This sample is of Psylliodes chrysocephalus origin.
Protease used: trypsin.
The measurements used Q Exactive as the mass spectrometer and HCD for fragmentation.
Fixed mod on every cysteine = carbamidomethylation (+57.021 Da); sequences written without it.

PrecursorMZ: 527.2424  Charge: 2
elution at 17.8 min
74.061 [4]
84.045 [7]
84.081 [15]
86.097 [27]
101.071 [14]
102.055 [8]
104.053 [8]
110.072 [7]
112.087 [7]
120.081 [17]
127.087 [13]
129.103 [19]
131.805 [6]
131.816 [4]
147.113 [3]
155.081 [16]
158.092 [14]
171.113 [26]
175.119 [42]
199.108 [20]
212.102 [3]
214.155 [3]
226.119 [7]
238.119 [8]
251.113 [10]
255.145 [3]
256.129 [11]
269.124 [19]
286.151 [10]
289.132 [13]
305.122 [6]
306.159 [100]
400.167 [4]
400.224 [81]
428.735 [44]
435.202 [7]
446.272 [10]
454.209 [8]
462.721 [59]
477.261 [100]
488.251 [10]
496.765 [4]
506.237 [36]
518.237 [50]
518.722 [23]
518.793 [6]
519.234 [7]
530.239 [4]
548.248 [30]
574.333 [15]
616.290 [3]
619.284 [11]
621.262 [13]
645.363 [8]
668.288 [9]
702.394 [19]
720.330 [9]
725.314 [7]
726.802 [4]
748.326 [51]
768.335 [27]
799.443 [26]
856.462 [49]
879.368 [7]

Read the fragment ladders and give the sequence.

Precursor at m/z 527.2424 and 2+, hence neutral mass 1052.470 Da.

y series, C-terminal residue first, counted from water plus a proton (19.018):
y1 175.119: +156.101 = R
y2 306.159: +131.040 = M
y3 435.202: +129.043 = E
y4 506.237: +71.035 = A
y5 621.262: +115.025 = D
y6 768.335: +147.073 = F
Last y ion to MH+: 285.14 = a gap that fits E + R, or V + W (order open)

Start at 1.007 (a proton) and follow the b series from the N-terminus:
b2 286.151: +285.144 = a gap that fits E + R, or V + W (order open)
b4 548.248: +262.097 = a gap that fits D + F, or M + M (order open)
b5 619.284: +71.036 = A
b6 748.326: +129.042 = E
b7 879.368: +131.042 = M
From the last b ion to the whole peptide (MH+, less water): 156.10 = R

Putting the steps together: {285.144}FDAEMR. This is not a full sequence.

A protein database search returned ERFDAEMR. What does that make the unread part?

285.144: ER, 285.144 by calculation
Total: 1052.471 Da calculated, 1052.470 Da from the precursor.

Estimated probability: 99%
Explained peaks:
y1 +R: 175.119
y2 +M: 306.159
y3 +E: 435.202
y4 +A: 506.237
y5 +D: 621.262
y6 +F: 768.335
y7^2 +R: 462.721
b2 +ER: 286.151
b4 +FD: 548.248
b5 +A: 619.284
b6 +E: 748.326
b7 +M: 879.368
y1-NH3: 158.092
y2-NH3: 289.132
y7-NH3^2: 454.209
b2-NH3: 269.124
b4-H2O: 530.239
a1: 102.055
a6: 720.330
precursor-H2O^2: 518.237
immonium E-H2O: 84.045
immonium M: 104.053
immonium R-NH3: 112.087
immonium F: 120.081
Likely interfering peptide: TPGPGAQSALR [z=2] - b2 199.108, b3 256.129, y4 446.272, y5 574.333, y6 645.363, y7 702.394, y8 799.443, y9 856.462